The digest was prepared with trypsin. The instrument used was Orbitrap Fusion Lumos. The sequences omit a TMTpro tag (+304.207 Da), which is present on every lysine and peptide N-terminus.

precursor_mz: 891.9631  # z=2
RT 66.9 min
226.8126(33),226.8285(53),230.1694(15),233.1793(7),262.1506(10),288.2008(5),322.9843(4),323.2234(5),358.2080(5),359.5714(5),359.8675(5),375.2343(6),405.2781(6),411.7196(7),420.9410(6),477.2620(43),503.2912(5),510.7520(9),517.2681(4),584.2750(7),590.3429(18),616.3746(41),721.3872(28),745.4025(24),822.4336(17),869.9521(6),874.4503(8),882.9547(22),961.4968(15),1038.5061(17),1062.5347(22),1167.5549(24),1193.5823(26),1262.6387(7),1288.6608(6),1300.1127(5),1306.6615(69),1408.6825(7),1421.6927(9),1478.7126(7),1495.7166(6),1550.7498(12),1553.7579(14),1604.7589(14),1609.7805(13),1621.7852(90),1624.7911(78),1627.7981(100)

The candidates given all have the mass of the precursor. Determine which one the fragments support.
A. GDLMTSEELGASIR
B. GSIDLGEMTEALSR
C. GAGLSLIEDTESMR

Answer: A, GDLMTSEELGASIR. Matching b and y ions: 18 for A, 4 for B and 1 for C.

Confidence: 99%
Ion assignments:
y2 288.2008
y3 375.2343
y5 503.2912
y6 616.3746
y8 874.4503
y9 961.4968
y10 1062.5347
y11 1193.5823
y12 1306.6615
y13 1421.6927
b2 477.2620
b3 590.3429
b4 721.3872
b5 822.4336
b7 1038.5061
b8 1167.5549
b11 1408.6825
b12 1495.7166
y3-NH3 358.2080
y12-H2O 1288.6608
b9-H2O 1262.6387
precursor-H2O++ 882.9547